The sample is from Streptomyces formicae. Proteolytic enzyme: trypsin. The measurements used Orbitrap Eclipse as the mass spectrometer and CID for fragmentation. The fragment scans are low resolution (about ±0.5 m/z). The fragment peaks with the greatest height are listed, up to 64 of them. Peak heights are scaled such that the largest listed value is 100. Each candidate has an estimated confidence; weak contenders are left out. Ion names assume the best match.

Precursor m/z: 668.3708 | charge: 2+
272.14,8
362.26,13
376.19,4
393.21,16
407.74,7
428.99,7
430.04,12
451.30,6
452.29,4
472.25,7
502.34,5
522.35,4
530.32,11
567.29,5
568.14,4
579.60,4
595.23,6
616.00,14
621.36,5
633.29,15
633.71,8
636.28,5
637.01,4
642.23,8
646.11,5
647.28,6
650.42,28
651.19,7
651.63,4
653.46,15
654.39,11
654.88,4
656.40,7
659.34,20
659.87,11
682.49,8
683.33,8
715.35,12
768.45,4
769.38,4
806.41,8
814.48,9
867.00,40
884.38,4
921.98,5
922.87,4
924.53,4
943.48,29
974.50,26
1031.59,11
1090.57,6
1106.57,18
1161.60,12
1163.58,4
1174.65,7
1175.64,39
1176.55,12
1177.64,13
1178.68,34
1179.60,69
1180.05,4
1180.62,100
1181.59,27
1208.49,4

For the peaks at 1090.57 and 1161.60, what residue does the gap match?
With a residue mass of 71.04, alanine (A) matches the gap of 71.03.

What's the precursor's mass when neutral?
The neutral mass is 1334.727 Da, from (m/z − 1.00728) × 2.

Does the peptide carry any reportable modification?
Yes. Present: a TMTpro tag on the N-terminus.

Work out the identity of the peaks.
393.21 is y3, 522.35 is y4, 621.36 is y5, 806.41 is y7, 974.50 is y9, 362.26 is b1, 530.32 is b3, 715.35 is b5, 814.48 is b6, 943.48 is b7, 1090.57 is b8, 1161.60 is b9, 376.19 is y3-NH3, 502.34 is a3, 659.34 is precursor-H2O^2+

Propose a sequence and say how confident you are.
[TMTpro]-GPAGQVEFAR (confidence 99%)

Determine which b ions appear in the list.
b1, b3, b5, b6, b7, b8 and b9.